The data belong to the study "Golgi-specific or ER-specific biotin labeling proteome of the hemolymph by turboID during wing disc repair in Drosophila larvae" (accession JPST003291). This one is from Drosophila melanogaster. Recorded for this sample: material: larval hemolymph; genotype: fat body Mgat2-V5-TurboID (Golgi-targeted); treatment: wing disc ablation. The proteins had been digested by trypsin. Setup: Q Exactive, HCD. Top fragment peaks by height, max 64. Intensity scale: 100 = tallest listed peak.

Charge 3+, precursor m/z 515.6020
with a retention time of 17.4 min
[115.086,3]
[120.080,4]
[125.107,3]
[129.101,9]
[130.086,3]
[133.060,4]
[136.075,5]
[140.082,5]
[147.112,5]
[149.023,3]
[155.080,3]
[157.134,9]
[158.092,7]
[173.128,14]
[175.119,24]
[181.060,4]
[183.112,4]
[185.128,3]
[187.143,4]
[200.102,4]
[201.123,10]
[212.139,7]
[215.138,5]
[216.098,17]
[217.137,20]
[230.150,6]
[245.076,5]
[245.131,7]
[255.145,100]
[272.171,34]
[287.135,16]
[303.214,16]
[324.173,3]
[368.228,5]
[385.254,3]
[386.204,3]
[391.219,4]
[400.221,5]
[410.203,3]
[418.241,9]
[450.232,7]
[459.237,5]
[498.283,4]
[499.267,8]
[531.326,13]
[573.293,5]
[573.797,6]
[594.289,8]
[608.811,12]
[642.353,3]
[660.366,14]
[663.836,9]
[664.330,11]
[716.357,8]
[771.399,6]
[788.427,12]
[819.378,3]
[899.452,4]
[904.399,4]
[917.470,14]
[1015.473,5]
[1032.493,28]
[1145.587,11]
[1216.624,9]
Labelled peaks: 147.11 is y1 +K; 303.21 is y2 +R; 418.24 is y3 +D; 531.33 is y4 +L; 660.37 is y5 +E; 788.43 is y6 +Q; 917.47 is y7 +E; 459.24 is y7²⁺; 1032.49 is y8 +D; 1145.59 is y9 +I; 573.29 is y9²⁺; 1216.62 is y10 +A; 608.81 is y10²⁺; 716.36 is y12²⁺ +SQ; 201.12 is b2 +LS; 400.22 is b4 +QA; 129.10 is y1-H2O; 130.09 is y1-NH3; 642.35 is y5-H2O; 771.40 is y6-NH3; 386.20 is y6-NH3²⁺; 899.45 is y7-H2O; 450.23 is y7-H2O²⁺; 1015.47 is y8-NH3; 663.84 is y11-H2O²⁺; 664.33 is y11-NH3²⁺; 183.11 is b2-H2O; 173.13 is a2; 157.13 is int(AI-CO); 185.13 is int(AI); 200.10 is int(QA); 216.10 is int(SQ); 245.08 is int(DE); 287.14 is int(SQA); 573.80 is y9²⁺+i
Possible sequences:
* LSQAIDEQELDRK - 99%
Modified residues: none | Elemental formula: C64H109N19O25 | Monoisotopic mass: 1543.7842 Da | Error: -0.0 ppm | Bonds covered: 12 of 12 | Protein match: GH07914p (BG:DS00941.11, Q961T9) | Residues: 83-95 | Protein's organism: Drosophila melanogaster | Measured neutral mass: 1543.784 Da | Order not fixed by the main ion series: none